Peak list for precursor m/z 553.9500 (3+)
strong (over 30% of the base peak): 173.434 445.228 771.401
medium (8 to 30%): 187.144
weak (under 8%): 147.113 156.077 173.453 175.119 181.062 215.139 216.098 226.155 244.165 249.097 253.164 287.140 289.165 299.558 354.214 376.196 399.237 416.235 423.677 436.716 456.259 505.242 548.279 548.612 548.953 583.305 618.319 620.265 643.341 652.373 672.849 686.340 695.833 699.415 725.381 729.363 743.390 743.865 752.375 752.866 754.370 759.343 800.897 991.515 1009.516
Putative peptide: RIEGISDLRDESNR
Confidence in the match: 0.99
Modifications: none | Molecular formula: C66H114N24O26 | Calculated mass: 1658.8336 Da | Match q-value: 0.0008 | Protein's organism: Clostridioides difficile | Observed mass: 1658.828 Da
Assigned peaks: {"y1": 175.119, "b2-NH3": 253.164, "y2": 289.165, "y3": 376.196, "b3": 399.237, "y7-NH3++": 436.716, "y7++": 445.228, "b4": 456.259, "y4": 505.242, "precursor-NH3+++": 548.279, "precursor-NH3+++ M+1": 548.612, "y5": 620.265, "b12++": 686.340, "y12++": 695.833, "y13-NH3++": 743.865, "y13++": 752.375, "b7-NH3": 754.370, "y6-NH3": 759.343, "b7": 771.401}

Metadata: Source species: Clostridioides difficile 630. Sample conditions: strain: 630; material: cell lysate; extract: RNA-bait pull-down eluate (streptavidin beads). Enzyme used for proteolysis: trypsin. Instrument: Orbitrap Fusion; fragmentation: HCD.